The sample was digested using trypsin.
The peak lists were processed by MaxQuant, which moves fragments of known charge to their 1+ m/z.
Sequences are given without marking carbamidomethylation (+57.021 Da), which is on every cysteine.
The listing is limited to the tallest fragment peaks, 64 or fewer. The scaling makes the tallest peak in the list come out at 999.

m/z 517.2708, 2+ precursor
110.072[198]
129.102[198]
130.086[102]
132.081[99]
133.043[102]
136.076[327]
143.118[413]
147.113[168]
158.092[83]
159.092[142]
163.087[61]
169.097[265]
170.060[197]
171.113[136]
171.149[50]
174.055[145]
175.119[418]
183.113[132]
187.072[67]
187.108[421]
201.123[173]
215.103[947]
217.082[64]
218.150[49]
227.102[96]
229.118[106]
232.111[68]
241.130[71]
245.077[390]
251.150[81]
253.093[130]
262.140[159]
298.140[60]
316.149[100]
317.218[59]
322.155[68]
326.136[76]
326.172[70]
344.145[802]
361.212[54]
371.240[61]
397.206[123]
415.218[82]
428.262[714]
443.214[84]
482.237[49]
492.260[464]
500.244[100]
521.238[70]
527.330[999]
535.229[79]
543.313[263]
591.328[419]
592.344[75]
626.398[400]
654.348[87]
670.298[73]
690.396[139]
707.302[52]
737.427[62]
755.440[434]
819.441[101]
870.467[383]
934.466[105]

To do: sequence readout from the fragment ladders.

The precursor, m/z 517.2708 with charge state 2+, has neutral mass 1032.527 Da.

With water plus a proton (19.018) as the starting point, the y ladder from the C-terminus reads:
y1 175.119: +156.101 = R
y2 322.155: +147.036 = M(+15.99)
y4 492.260: +170.105 = a mass that would fit A + V, or G + L/I
y5 591.328: +99.068 = V
y6 690.396: +99.068 = V
y7 819.441: +129.045 = E
y8 934.466: +115.025 = D
Step from the last y ion to MH+: 99.07 = V

b series, read from the N-terminus, beginning at a proton (1.007):
b2 215.103: +214.096 = a mass that would fit D + V
b3 344.145: +129.042 = E
b4 443.214: +99.069 = V

Together the steps give VDEVV(170.105 Da)M(+15.99)R, with each open stretch written as its mass.

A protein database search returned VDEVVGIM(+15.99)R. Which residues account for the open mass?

170.105 Da is GI, whose residues add up to 170.106.
Total: 1032.527 Da calculated, 1032.527 Da from the precursor.

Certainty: 99%
Fragment ions: 158.092 y1-NH3, 175.119 y1, 187.108 a2, 215.103 b2, 316.149 a3, 322.155 y2, 326.136 b3-H2O, 344.145 b3, 371.240 y3-CH4SO, 415.218 a4, 428.262 y4-CH4SO, 443.214 b4, 492.260 y4, 527.330 y5-CH4SO, 591.328 y5, 626.398 y6-CH4SO, 690.396 y6, 755.440 y7-CH4SO, 819.441 y7, 870.467 y8-CH4SO, 934.466 y8